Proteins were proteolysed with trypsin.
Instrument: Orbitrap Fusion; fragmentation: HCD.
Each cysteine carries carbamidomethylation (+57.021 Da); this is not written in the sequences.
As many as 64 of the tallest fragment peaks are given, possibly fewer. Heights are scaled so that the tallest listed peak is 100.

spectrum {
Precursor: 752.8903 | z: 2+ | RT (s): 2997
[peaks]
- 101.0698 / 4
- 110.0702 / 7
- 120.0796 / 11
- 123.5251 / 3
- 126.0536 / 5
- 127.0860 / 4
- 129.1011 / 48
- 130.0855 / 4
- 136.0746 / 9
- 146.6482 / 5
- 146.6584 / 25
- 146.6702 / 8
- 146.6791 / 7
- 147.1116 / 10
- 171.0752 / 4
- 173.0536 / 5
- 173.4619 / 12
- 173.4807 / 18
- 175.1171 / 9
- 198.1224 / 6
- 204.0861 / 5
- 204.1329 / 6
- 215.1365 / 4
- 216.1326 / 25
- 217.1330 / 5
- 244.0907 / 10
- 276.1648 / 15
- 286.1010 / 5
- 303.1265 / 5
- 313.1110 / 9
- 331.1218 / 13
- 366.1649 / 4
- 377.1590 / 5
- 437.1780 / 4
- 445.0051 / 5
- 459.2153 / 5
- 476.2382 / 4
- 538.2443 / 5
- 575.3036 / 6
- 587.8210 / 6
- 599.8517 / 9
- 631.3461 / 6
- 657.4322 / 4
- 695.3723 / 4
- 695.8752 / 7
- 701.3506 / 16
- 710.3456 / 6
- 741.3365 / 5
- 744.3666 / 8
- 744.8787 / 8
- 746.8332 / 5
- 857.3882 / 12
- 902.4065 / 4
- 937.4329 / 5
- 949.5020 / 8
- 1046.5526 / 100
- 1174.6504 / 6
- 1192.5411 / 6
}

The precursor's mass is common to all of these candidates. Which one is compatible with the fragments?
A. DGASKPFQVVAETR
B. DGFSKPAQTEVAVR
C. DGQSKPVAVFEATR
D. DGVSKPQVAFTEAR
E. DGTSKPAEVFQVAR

(A)
Matched fragment ions of the b and y series: 14 for A, 3 for B, 5 for C, 4 for D and 3 for E.

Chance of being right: 99%
Peak annotations: 175.1171 y_1, 276.1648 y_2, 476.2382 y_4, 575.3036 y_5, 949.5020 y_8, 1046.5526 y_9, 1174.6504 y_10, 587.8210 y_10²⁺, 631.3461 y_11²⁺, 695.3723 y_13²⁺, 173.0536 b_2, 244.0907 b_3, 331.1218 b_4, 459.2153 b_5, 313.1110 b_4-H2O, 303.1265 a_4, 744.3666 precursor-NH3²⁺, 101.0698 Imm-Q, 120.0796 Imm-F